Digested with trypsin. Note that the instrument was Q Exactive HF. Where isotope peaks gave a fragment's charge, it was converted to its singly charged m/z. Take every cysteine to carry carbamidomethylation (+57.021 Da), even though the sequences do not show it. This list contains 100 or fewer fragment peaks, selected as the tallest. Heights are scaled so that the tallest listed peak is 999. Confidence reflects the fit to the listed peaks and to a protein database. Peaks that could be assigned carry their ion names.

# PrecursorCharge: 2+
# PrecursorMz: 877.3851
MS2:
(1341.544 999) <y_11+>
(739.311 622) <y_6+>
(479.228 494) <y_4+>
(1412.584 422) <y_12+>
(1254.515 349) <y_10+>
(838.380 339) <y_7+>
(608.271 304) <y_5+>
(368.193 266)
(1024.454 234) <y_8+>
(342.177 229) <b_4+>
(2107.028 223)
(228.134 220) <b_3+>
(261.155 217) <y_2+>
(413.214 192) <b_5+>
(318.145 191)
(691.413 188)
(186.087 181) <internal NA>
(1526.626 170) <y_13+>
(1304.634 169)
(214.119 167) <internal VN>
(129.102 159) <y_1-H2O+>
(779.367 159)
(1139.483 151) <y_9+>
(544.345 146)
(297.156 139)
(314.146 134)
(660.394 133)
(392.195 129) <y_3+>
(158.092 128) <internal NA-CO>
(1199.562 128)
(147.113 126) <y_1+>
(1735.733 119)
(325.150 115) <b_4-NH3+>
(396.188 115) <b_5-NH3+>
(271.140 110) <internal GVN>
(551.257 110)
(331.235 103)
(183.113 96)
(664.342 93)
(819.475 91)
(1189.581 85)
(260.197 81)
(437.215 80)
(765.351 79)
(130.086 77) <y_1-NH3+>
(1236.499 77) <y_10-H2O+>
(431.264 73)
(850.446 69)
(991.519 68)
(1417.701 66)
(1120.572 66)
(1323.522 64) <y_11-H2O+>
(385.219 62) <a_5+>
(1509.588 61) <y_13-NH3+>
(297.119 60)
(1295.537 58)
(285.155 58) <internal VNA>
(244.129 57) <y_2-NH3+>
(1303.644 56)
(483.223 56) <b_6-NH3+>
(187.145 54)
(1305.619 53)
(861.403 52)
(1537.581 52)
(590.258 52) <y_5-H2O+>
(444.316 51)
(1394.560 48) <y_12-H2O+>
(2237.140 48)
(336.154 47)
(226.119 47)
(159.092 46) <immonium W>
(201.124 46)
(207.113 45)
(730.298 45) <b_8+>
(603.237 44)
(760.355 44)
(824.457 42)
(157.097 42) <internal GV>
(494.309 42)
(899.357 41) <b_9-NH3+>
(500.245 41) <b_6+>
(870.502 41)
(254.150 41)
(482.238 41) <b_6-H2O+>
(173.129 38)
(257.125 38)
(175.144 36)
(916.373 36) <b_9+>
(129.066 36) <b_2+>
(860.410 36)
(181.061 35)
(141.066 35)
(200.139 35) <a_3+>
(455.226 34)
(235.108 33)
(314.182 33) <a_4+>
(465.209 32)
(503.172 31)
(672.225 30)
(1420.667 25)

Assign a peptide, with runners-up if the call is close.
AGVNASS(fo)DWVMESMNK
Match probability: 0.90

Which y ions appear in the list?
y1, y2, y3, y4, y5, y6, y7, y8, y9, y10, y11, y12 and y13.

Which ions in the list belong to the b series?
b2, b3, b4, b5, b6, b8 and b9.

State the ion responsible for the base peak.
The peak at m/z 1341.544 is assigned to y_11+, which represents the last 11 residues (SSDWVMESMNK), charge 1+.

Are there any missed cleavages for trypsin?
No, none.